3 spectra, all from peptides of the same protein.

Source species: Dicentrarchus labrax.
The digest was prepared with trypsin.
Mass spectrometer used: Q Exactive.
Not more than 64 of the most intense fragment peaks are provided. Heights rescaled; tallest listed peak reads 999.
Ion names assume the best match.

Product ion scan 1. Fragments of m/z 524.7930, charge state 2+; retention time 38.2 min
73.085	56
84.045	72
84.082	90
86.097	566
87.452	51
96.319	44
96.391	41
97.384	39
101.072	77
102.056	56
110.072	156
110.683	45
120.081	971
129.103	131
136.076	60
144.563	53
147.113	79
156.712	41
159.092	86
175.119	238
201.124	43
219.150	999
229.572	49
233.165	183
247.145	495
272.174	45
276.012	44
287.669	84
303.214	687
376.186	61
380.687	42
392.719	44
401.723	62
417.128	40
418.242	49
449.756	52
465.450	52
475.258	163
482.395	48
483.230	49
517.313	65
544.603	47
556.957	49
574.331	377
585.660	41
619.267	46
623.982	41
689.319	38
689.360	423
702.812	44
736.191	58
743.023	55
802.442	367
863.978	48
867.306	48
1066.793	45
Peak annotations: y1 +R (175.119); y2 +K (303.214); y3 +D (418.242); y4 +V (517.313); y5 +G (574.331); y5 2+ (287.669); y6 +D (689.360); y7 +L (802.442); y7 2+ (401.723); b2 +VF (247.145); b4 +LD (475.258); y7-H2O 2+ (392.719); a2 (219.150); FLD internal (376.186); imm. K-NH3 (84.082); imm. L/I (86.097); imm. F (120.081)
Proposed sequence: VFLDGVDKR [firm]

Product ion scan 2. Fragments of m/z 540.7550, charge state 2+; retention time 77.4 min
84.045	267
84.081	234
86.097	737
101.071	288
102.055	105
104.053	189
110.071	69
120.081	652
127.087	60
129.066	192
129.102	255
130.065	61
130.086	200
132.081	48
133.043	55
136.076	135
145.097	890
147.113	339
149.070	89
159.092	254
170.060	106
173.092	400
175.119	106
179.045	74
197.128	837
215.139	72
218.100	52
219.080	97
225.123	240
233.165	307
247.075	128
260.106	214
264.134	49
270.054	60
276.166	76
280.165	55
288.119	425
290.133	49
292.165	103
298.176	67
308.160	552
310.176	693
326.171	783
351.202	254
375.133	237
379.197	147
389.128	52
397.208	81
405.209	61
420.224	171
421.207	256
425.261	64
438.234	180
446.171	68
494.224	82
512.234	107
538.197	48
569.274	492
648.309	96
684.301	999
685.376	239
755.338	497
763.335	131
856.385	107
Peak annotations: y1 +K (147.113); y2 +Y (310.176); y3 +Q (438.234); y4 +M (569.274); y5 +D (684.301); y6 +A (755.338); y7 +T (856.385); b2 +[Gln->pyro-Glu]-QI (225.123); b3 +T (326.171); b4 +A (397.208); b5 +D (512.234); y1-H2O (129.102); y1-NH3 (130.086); y2-H2O (292.165); y3-H2O (420.224); y3-NH3 (421.207); b3-H2O (308.160); b4-H2O (379.197); b5-H2O (494.224); a1 (84.045); a2 (197.128); a3 (298.176); TA-CO internal (145.097); TA internal (173.092); IT internal (215.139); DM-CO internal (219.080); DM internal (247.075); MQ internal (260.106); TAD internal (288.119); DMQ internal (375.133); ADMQ internal (446.171); DMQY internal (538.197); imm. K-NH3 (84.081); imm. L/I (86.097); imm. Q (101.071); imm. M (104.053); imm. Y (136.076)
Proposed sequence: [Gln->pyro-Glu]-QITADMQYK [firm]

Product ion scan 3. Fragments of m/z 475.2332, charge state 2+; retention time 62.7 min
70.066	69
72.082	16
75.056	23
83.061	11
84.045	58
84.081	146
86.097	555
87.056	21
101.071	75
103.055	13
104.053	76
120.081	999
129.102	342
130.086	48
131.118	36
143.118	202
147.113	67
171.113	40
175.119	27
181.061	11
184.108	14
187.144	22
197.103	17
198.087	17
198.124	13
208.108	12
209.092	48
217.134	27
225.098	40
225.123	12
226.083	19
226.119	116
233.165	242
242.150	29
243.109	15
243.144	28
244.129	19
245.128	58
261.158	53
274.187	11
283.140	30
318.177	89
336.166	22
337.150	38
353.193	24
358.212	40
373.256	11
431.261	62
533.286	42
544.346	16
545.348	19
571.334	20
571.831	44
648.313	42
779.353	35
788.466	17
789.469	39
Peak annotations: y1 +R (175.119); y2 +V (274.187); y3 +V (373.256); y4 +C[Carbamidomethyl] (533.286); y5 +D (648.313); y6 +M (779.353); b2 +GI (171.113); a2 (143.118); imm. V (72.082); imm. L/I (86.097); imm. M (104.053)
Proposed sequence: GIMDC[Carbamidomethyl]VVR [firm]

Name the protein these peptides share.
ADP/ATP translocase (si:dkey-251i10.1, A0A8C4DYR1).

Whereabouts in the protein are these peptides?
QITADMQYK (44-52), GIMDCVVR (53-60), VFLDGVDKR (98-106).

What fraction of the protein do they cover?
Covered: 26 of 310 residues = 8%.